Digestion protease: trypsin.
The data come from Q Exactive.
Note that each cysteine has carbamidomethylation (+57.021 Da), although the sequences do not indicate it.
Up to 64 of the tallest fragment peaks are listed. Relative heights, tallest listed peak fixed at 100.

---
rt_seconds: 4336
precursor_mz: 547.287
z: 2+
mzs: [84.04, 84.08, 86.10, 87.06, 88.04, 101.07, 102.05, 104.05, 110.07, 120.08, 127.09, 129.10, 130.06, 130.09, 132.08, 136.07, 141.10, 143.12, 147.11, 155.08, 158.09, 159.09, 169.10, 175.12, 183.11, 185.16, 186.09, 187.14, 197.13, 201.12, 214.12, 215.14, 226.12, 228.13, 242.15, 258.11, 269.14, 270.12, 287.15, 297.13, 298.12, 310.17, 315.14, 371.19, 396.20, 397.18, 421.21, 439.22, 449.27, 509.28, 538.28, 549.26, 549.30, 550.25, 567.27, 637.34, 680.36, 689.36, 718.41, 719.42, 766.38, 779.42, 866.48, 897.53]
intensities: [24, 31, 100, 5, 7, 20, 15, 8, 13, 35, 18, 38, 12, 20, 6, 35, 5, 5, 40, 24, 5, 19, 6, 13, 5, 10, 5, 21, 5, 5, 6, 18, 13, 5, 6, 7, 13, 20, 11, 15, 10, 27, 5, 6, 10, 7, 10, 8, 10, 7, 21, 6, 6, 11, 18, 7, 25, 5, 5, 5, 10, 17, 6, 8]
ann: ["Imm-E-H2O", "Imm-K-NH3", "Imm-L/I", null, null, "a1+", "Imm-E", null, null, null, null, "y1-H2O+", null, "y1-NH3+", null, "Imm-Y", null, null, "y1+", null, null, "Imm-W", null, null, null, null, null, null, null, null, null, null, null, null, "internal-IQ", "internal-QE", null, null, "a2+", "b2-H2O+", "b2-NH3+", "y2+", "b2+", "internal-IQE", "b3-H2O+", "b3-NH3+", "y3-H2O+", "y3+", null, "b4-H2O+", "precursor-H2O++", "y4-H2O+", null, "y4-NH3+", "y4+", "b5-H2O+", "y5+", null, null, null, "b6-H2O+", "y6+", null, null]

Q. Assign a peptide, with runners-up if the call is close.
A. QWVIQEYK - confident

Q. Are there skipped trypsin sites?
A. Missed sites: 0.

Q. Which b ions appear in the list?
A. b2.